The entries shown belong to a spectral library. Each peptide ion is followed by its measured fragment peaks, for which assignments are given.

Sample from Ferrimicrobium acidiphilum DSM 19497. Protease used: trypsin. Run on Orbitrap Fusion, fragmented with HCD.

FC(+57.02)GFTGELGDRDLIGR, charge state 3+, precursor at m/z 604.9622
x = 165.102 relInt = 11.6
x = 173.383 relInt = 1.3
x = 173.401 relInt = 3.6
x = 191.117 relInt = 1.6
x = 274.118 relInt = 2.5
x = 280.112 relInt = 3.6 annotation = a2
x = 291.080 relInt = 3.2
x = 308.106 relInt = 9.6 annotation = b2
x = 365.128 relInt = 4.1 annotation = b3
x = 365.225 relInt = 1.1 annotation = y6^2
x = 458.309 relInt = 2.4 annotation = y4
x = 484.202 relInt = 1.9
x = 507.789 relInt = 2.5 annotation = y9^2
x = 549.935 relInt = 1.3
x = 550.269 relInt = 1.8
x = 555.938 relInt = 6.7 annotation = y15^3
x = 572.314 relInt = 1.0 annotation = y10^2
x = 593.283 relInt = 2.0
x = 600.820 relInt = 8.0 annotation = y11^2
x = 625.325 relInt = 1.8
x = 651.344 relInt = 18.5 annotation = y12^2
x = 724.877 relInt = 10.7 annotation = y13^2
x = 729.437 relInt = 1.2 annotation = y6
x = 744.384 relInt = 2.7 annotation = y14-H2O^2
x = 753.388 relInt = 100.0 annotation = y14^2
x = 824.890 relInt = 2.0 annotation = y15-NH3^2
x = 833.404 relInt = 24.5 annotation = y15^2
x = 965.478 relInt = 1.3
x = 1048.456 relInt = 1.7
ID confidence: 0.99

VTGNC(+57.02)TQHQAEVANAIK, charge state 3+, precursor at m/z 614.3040
x = 147.841 relInt = 4.1
x = 156.289 relInt = 2.3
x = 171.586 relInt = 2.1
x = 173.128 relInt = 18.7 annotation = a2
x = 192.078 relInt = 2.5
x = 201.123 relInt = 13.2 annotation = b2
x = 240.134 relInt = 2.8 annotation = b3-H2O
x = 513.713 relInt = 3.0
x = 516.316 relInt = 3.5 annotation = y5
x = 575.608 relInt = 6.3
x = 581.281 relInt = 11.8 annotation = y16^3
x = 596.312 relInt = 7.0 annotation = y11-NH3^2
x = 608.297 relInt = 3.1 annotation = p-H2O^3
x = 608.635 relInt = 7.3 annotation = p-NH3^3
x = 655.349 relInt = 4.6 annotation = y12^2
x = 691.305 relInt = 6.7
x = 691.797 relInt = 4.9
x = 735.368 relInt = 11.5 annotation = y13^2
x = 735.865 relInt = 13.0 annotation = y13^2 13C
x = 742.326 relInt = 5.2
x = 744.426 relInt = 4.1 annotation = y7
x = 792.380 relInt = 10.4 annotation = y14^2
x = 812.381 relInt = 10.8 annotation = y15-NH3^2
x = 815.466 relInt = 9.1 annotation = y8
x = 820.896 relInt = 100.0 annotation = y15^2
x = 821.573 relInt = 4.0
x = 862.411 relInt = 4.0 annotation = y16-H2O^2
x = 862.914 relInt = 8.1 annotation = y16-NH3^2
x = 871.418 relInt = 58.7 annotation = y16^2
x = 876.421 relInt = 4.2
x = 876.904 relInt = 3.1
x = 943.524 relInt = 3.3 annotation = y9
x = 1026.406 relInt = 3.8
x = 1080.567 relInt = 7.5 annotation = y10
ID confidence: 0.99